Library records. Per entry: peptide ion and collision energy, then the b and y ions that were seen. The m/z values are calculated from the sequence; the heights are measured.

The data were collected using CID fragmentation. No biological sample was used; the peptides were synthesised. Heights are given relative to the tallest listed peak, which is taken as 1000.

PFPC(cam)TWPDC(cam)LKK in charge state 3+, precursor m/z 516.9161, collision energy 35
147.113 / 2 y1
194.650 / 1 y3++
245.128 / 86 b2
274.665 / 18 y4++
332.178 / 2 y5++
342.181 / 7 b3
380.705 / 69 y6++
388.292 / 6 y3
473.744 / 14 y7++
502.212 / 39 b4
524.268 / 2 y8++
548.323 / 17 y4
603.260 / 58 b5
604.284 / 39 y9++
652.810 / 1000 y10++
663.349 / 15 y5
701.818 / 5 b11++
726.344 / 64 y11++
760.402 / 208 y6
789.339 / 26 b6
886.392 / 3 b7
946.482 / 8 y7
1001.419 / 4 b8
1047.529 / 10 y8
1161.449 / 1 b9
1274.533 / 3 b10

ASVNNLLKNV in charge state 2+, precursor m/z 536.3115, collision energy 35
159.076 / 7 b2
232.129 / 203 y2
258.145 / 15 b3
360.224 / 423 y3
372.188 / 23 b4
407.743 / 5 y7++
420.751 / 38 b8++
457.277 / 107 y8++
473.308 / 224 y4
477.772 / 1000 b9++
486.231 / 146 b5
500.793 / 43 y9++
586.392 / 63 y5
599.315 / 73 b6
700.435 / 51 y6
712.399 / 189 b7
814.478 / 115 y7
840.494 / 339 b8
913.547 / 26 y8
954.537 / 89 b9
1000.579 / 1 y9

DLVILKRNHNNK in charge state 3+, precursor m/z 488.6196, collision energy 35
147.113 / 49 y1
188.103 / 2 y3++
229.118 / 261 b2
256.632 / 10 y4++
261.156 / 79 y2
328.187 / 111 b3
375.199 / 39 y3
419.779 / 15 b7++
441.271 / 72 b4
455.752 / 181 y7++
512.258 / 187 y4
512.294 / 187 y8++
545.330 / 93 b9++
554.355 / 128 b5
568.836 / 763 y9++
602.352 / 89 b10++
618.370 / 1000 y10++
626.300 / 32 y5
659.373 / 173 b11++
682.450 / 20 b6
782.402 / 11 y6
838.551 / 2 b7
910.497 / 3 y7
952.594 / 1 b8
1023.581 / 2 y8
1089.653 / 1 b9

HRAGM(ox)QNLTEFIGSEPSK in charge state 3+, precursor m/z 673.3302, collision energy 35
230.624 / 13 y4++
234.145 / 16 y2
274.140 / 5 y5++
285.134 / 26 b5++
294.167 / 42 b2
331.198 / 135 y3
349.164 / 18 b6++
359.193 / 34 y7++
365.204 / 38 b3
406.185 / 236 b7++
422.226 / 54 b4
460.240 / 119 y4
462.727 / 289 b8++
497.248 / 49 y9++
513.251 / 258 b9++
547.272 / 173 y5
569.261 / 168 b5
577.772 / 242 b10++
604.294 / 680 y6
604.314 / 680 y11++
651.306 / 1000 b11++
697.320 / 56 b6
707.848 / 647 b12++
717.378 / 297 y7
725.365 / 30 y13++
736.359 / 191 b13++
779.875 / 49 b14++
811.363 / 122 b7
827.393 / 60 y15++
844.396 / 325 b15++
862.912 / 100 y16++
864.446 / 314 y8
892.923 / 72 b16++
924.447 / 356 b8
940.962 / 25 y17++
993.489 / 221 y9
1025.495 / 14 b9
1094.536 / 278 y10
1154.537 / 20 b10
1207.620 / 40 y11
1301.606 / 7 b11
1449.722 / 2 y13

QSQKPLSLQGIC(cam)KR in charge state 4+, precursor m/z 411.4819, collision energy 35
152.111 / 5 y2++
155.086 / 5 y3+++
175.119 / 33 y1
216.098 / 18 b2
232.126 / 30 y3++
236.629 / 16 b4++
254.474 / 9 y6+++
285.156 / 5 b5++
288.668 / 17 y4++
292.169 / 26 y7+++
303.214 / 32 y2
317.179 / 67 y5++
321.180 / 47 y8+++
341.698 / 16 b6++
344.156 / 20 b3
358.874 / 20 y9+++
381.208 / 144 y6++
391.225 / 1000 y10+++
441.756 / 80 b8++
463.245 / 303 y3
472.251 / 96 b4
476.610 / 57 y12+++
481.266 / 580 y8++
490.270 / 36 b13+++
505.621 / 103 y13+++
505.785 / 103 b9++
534.296 / 11 b10++
537.808 / 264 y9++
569.304 / 10 b5
576.329 / 19 y4
586.334 / 428 y10++
633.350 / 75 y5
650.382 / 4 y11++
670.853 / 1 b12++
682.388 / 1 b6
761.409 / 13 y6
769.420 / 1 b7
874.493 / 1 y7
961.525 / 4 y8
1074.609 / 1 y9

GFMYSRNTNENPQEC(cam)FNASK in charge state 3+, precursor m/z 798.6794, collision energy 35
234.145 / 18 y2
305.182 / 42 y3
336.138 / 26 b3
363.666 / 10 y6++
419.225 / 69 y4
428.187 / 4 y7++
428.692 / 4 b7++
479.216 / 8 b8++
492.216 / 13 y8++
499.201 / 23 b4
536.237 / 25 b9++
540.743 / 1000 y9++
566.293 / 72 y5
586.233 / 17 b5
597.764 / 188 y10++
600.759 / 150 b10++
657.780 / 305 b11++
662.285 / 48 y11++
706.307 / 74 b12++
719.307 / 72 y12++
726.324 / 223 y6
742.334 / 42 b6
769.831 / 36 y13++
770.336 / 60 b13++
826.852 / 97 y14++
834.857 / 138 b14++
855.367 / 224 y7
856.377 / 153 b7
914.872 / 54 b15++
948.419 / 124 y16++
957.425 / 44 b8
983.425 / 53 y8
988.407 / 38 b16++
1029.950 / 252 y17++
1045.428 / 49 b17++
1071.468 / 83 b9
1080.478 / 496 y9
1080.947 / 496 b18++
1095.471 / 143 y18++
1194.521 / 78 y10
1200.510 / 108 b10
1314.553 / 278 b11
1323.563 / 9 y11
1437.606 / 4 y12
1652.697 / 5 y14

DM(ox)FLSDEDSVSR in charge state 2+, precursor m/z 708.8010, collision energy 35
262.151 / 80 y2
263.070 / 172 b2
361.219 / 42 y3
404.178 / 3 y7++
410.138 / 424 b3
448.251 / 86 y4
504.236 / 2 y9++
523.222 / 238 b4
563.278 / 111 y5
577.770 / 34 y10++
610.254 / 90 b5
651.288 / 34 y11++
692.321 / 117 y6
725.281 / 23 b6
807.348 / 263 y7
854.324 / 48 b7
894.380 / 1000 y8
969.351 / 42 b8
1007.464 / 294 y9
1056.383 / 23 b9
1154.532 / 348 y10
1155.451 / 223 b10
1242.483 / 15 b11

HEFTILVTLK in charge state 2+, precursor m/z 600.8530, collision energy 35
260.197 / 41 y2
267.109 / 295 b2
287.202 / 1 y5++
361.245 / 113 y3
371.200 / 26 b6++
394.268 / 1 y7++
414.177 / 60 b3
420.734 / 26 b7++
460.313 / 68 y4
471.258 / 61 b8++
515.225 / 25 b4
527.800 / 7 b9++
532.324 / 1 y9++
573.397 / 92 y5
628.309 / 65 b5
686.481 / 71 y6
741.393 / 128 b6
787.529 / 236 y7
840.461 / 114 b7
934.597 / 1000 y8
941.509 / 81 b8
1054.593 / 43 b9
1063.640 / 377 y9